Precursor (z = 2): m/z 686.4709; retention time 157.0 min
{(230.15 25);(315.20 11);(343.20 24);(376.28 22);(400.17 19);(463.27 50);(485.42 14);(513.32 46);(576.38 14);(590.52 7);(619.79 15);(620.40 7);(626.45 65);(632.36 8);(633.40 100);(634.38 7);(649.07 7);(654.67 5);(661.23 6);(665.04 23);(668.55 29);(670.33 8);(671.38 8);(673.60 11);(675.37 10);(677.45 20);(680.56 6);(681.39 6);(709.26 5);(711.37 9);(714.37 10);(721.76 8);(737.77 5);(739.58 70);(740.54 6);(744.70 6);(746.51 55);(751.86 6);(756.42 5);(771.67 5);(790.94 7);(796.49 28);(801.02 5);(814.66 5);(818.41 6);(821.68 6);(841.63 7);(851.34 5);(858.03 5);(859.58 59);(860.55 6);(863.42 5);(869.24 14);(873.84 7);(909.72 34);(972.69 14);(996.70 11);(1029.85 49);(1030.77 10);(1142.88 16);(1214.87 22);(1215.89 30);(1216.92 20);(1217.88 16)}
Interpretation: [+229.1629]-IGILIGISK[+229.1629]
Estimated probability: 0.99
Modifications: a TMT 6/10/11-plex tag on the N-terminus and a TMT 6/10/11-plex tag on K9
Monoisotopic mass: 1370.9267 Da
Intensity explained: 65%
Bonds covered: 8 of 8
Protein match: Interleukin-1 receptor-associated kinase 3 (IRAK3, Q9Y616)
Protein's organism: Homo sapiens
Observed mass: 1370.927 Da
Residues the ladder does not order: none
Annotated peaks: y4 633.40, b5 739.58, b4 626.45, y6 859.58, y5 746.51, y2 463.27, y8 1029.85, b3 513.32, b7 909.72, b6 796.49, b1 343.20, y1 376.28, parent-H2O++ 677.45, b2 400.17, y3 576.38, y7 972.69, a3 485.42, a1 315.20, b8 996.70, y8 13C 1030.77, y6-H2O 841.63, y4 13C 634.38, b5 13C 740.54, y6 13C 860.55

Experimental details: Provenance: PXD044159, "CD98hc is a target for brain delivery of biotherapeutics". Sample species: Homo sapiens. Digest: trypsin. Precursors were fragmented using CID; instrument: Orbitrap Fusion. MS2 resolution: low (0.5 m/z tolerance).